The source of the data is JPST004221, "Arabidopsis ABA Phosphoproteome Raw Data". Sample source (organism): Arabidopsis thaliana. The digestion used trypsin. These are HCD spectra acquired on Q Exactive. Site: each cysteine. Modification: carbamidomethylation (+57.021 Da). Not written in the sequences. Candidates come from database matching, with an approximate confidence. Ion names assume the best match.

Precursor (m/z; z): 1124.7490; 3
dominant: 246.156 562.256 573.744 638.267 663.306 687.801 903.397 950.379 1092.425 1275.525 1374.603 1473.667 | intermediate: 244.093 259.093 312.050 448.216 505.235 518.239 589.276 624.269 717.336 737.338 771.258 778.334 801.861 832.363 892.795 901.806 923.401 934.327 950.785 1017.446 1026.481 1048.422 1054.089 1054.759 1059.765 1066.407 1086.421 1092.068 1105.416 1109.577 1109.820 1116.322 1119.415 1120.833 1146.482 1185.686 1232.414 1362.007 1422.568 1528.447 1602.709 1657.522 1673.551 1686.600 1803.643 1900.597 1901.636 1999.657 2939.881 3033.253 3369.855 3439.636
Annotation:
246.156	y2 +AR
448.216	y4 +SD
505.235	y5 +G
562.256	y6 +G
663.306	y7 +T
778.334	y8 +D
950.379	y10 +GD
1232.414	y12 +S(+79.97)D
1528.447	y14 +S(+79.97)E
1900.597	y17 +ENE
950.785	y17²⁺
1999.657	y18 +V
518.239	b4
589.276	b5 +A
717.336	b6 +Q
1673.551	y16-H3PO4
901.806	y17-H3PO4²⁺
Interpretation: RDM(+15.99)VAQNANEEVVENES(+79.97)ES(+79.97)DGDDTGGSDAR - fairly high
Mods: oxidation on M3, phosphorylation on S17 and phosphorylation on S19; Precursor mass error: -4.6 ppm; Share of listed intensity explained: 28%; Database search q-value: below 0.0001; Measured neutral mass: 3371.225 Da; Stretches of unproven order: R1-V4, N7-V12, E14-E16, S17-E18, S19-D20, G21-D22, S27-D28, A29-R30